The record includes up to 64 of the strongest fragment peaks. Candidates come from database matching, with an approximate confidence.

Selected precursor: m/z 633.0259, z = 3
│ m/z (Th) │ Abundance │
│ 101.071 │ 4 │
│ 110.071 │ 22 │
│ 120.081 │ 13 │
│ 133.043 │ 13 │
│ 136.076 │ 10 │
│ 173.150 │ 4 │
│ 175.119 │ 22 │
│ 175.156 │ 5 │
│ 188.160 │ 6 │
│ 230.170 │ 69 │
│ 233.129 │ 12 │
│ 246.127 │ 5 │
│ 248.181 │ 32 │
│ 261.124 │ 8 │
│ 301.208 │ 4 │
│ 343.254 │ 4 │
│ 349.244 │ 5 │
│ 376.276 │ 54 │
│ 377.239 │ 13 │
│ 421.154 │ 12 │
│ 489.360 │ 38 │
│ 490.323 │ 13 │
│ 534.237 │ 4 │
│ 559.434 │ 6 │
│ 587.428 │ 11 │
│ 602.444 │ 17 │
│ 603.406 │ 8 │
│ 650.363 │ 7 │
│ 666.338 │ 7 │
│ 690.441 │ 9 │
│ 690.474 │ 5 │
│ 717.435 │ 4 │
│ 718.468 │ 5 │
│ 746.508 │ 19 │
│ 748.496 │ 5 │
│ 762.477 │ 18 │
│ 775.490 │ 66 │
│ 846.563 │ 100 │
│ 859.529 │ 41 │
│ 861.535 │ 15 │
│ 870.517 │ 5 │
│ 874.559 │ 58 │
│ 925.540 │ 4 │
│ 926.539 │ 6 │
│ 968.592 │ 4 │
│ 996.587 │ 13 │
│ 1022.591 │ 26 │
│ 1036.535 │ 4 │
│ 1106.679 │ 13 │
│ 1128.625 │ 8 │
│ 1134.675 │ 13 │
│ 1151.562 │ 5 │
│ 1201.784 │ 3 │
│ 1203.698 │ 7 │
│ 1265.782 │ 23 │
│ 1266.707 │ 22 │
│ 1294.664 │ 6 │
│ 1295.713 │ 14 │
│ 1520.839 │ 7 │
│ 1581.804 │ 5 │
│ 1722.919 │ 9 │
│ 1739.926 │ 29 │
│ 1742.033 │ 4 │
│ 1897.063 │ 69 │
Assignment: (+229.16)-FILSC(+57.02)ADDK(+229.16)TLR
Certainty: 0.90
Theoretical neutral mass: 1896.0545 Da | Precursor error: +0.7 ppm | Explained intensity: 27% | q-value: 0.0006 | Measured neutral mass: 1896.056 Da
Explained peaks: Imm-F = 120.081 | Imm-C(cam) = 133.043 | y1 = 175.119 | intact tag = 230.170 | a1 = 349.244 | b1 = 377.239 | b2 = 490.323 | b3 = 603.406 | b4 = 690.441 | y4 = 746.508 | y5 = 861.535 | b7 = 1036.535 | b8 = 1151.562 | y9 = 1294.664 | y11 = 1520.839 | parent = 1897.063

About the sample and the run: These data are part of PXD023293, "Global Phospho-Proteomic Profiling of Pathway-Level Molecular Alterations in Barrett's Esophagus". Source species: Homo sapiens. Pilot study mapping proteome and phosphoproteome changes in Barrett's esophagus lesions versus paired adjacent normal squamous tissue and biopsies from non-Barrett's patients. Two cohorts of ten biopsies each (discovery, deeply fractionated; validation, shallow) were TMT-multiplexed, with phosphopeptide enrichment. Sample details: material: esophageal biopsy; multiplexed: Barrett's esophagus, paired adjacent normal and non-Barrett's control biopsies. Proteolysis: trypsin. The peptides were measured on Q Exactive HF-X. Peaks come from MaxQuant's processed lists, in which most multiply charged fragments are given as 1+.